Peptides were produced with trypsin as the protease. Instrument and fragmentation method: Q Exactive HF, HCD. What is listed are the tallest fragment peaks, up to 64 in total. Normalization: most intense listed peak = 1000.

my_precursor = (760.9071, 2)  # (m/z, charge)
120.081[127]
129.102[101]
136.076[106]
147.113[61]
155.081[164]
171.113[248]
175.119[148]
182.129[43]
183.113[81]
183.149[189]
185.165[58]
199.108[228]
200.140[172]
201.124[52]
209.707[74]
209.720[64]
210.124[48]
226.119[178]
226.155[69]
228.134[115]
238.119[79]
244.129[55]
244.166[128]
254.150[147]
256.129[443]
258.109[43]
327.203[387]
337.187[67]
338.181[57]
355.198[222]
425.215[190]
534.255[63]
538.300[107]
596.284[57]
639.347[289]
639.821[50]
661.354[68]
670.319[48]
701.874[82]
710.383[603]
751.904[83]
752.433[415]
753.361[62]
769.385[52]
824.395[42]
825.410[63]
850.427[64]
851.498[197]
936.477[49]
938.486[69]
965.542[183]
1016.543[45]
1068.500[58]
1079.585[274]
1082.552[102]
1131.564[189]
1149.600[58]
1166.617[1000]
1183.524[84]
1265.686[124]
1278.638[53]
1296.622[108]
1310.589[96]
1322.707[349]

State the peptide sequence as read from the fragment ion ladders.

For precursor m/z 760.9071 and charge 2+: neutral mass 1519.800 Da.

Start at 19.018 (water plus a proton) and follow the y series from the C-terminus:
y1 175.119: +156.101 = R
y2 338.181: +163.062 = Y
y3 425.215: +87.034 = S
y4 538.300: +113.085 = L/I
y5 639.347: +101.047 = T
y6 752.433: +113.086 = L/I
y7 851.498: +99.065 = V
y8 965.542: +114.044 = N
y9 1079.585: +114.043 = N
y10 1166.617: +87.032 = S
y11 1265.686: +99.069 = V
y12 1322.707: +57.021 = G
Intact peptide (MH+) less the final y ion: 198.10 = possibly P + T

For the b series, read from the N-terminus and start from a proton (1.007):
b2 199.108: +198.101 = possibly P + T
b3 256.129: +57.021 = G
b4 355.198: +99.069 = V
b ion 670.319: +315.121 = possibly E + W
b ion 769.385: +99.066 = V

These steps get as far as [198.101]GVSNNVLTLSYR, leaving the gaps open. L stands for leucine or isoleucine, which have the same mass.

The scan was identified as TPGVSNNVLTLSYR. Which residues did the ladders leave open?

198.101 = TP (calculated 198.100)
Calculated mass 1519.799 Da; observed 1519.800 Da.

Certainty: very strong
Fragment matches: 136.076 imm(Y), 155.081 internal PG, 171.113 a2, 175.119 y1, 183.113 internal LS-H2O, 199.108 b2, 201.124 internal LS, 226.119 internal GVS-H2O, 228.134 a3, 238.119 b3-H2O, 244.129 internal GVS, 254.150 internal PGV, 256.129 b3, 327.203 a4, 337.187 b4-H2O, 338.181 y2, 355.198 b4, 425.215 y3, 538.300 y4, 639.347 y5, 670.319 b7, 701.874 y13-NH3++, 710.383 y13++, 751.904 prec-H2O++, 752.433 y6, 769.385 b8, 851.498 y7, 965.542 y8, 1079.585 y9, 1149.600 y10-NH3, 1166.617 y10, 1265.686 y11, 1322.707 y12